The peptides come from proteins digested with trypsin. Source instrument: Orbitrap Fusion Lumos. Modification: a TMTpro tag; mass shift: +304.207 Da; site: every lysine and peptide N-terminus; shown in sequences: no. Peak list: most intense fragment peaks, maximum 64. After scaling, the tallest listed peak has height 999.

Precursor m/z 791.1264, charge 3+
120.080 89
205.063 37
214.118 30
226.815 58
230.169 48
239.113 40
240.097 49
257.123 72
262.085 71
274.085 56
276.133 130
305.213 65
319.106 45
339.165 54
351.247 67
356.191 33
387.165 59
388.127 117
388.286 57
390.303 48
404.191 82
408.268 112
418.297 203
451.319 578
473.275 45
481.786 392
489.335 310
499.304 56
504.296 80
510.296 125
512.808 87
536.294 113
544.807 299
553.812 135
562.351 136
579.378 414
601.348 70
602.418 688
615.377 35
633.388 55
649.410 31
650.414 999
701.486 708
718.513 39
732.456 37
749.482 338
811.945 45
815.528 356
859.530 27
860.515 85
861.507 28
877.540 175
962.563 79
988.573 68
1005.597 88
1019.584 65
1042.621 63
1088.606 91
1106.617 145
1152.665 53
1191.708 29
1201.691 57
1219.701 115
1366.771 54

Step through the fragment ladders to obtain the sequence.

The precursor appears at m/z 791.1264 with charge 3+; its neutral mass is 2370.357 Da.

From a start of water plus a proton (19.018), the y ions read from the C-terminal end:
y1 451.319: +432.301 = K(+304.21)
y2 579.378: +128.059 = Q
y3 650.414: +71.036 = A
y4 749.482: +99.068 = V
y5 877.540: +128.058 = Q
y6 1005.597: +128.057 = Q
y7 1152.665: +147.068 = F
From the final y ion to the full peptide (MH+): 1218.70 = unidentified residues

From the N-terminus, the b series, with one proton (1.007) as its origin:
b1 418.297: +417.290 = L/I with the terminal +304.21
b2 489.335: +71.038 = A
b3 602.418: +113.083 = L/I
b4 701.486: +99.068 = V
b5 815.528: +114.042 = N
b6 962.563: +147.035 = M(+15.99)
b7 1019.584: +57.021 = G
b8 1106.617: +87.033 = S
b9 1219.701: +113.084 = L/I
b10 1366.771: +147.070 = F

We match the spectrum to IAIVNM[+15.9949]GSLFQQVAQK, calculated mass 2370.359 Da. Telling L from I takes more than these masses.

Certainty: 99%
Marked peaks: immonium F at 120.08, int(M[+15.9949]G) at 205.06, int(VN) at 214.12, int(QQ) at 257.12, int(NM[+15.9949]) at 262.09, int(FQ) at 276.13, cleaved tag at 305.21, int(NM[+15.9949]G) at 319.11, int(QQV) at 356.19, a1 at 390.30, int(FQQ) at 404.19, b1 at 418.30, y1 at 451.32, b2 at 489.34, y2-NH3 at 562.35, y2 at 579.38, b3 at 602.42, y3 at 650.41, b4 at 701.49, y4-NH3 at 732.46, y4 at 749.48, b5 at 815.53, y5-NH3 at 860.52, y5 at 877.54, b6 at 962.56, y6-NH3 at 988.57, y6 at 1005.60, b7 at 1019.58, b8-CH4SO at 1042.62, b8-H2O at 1088.61, b8 at 1106.62, y7 at 1152.67, a9 at 1191.71, b9-H2O at 1201.69, b9 at 1219.70, b10 at 1366.77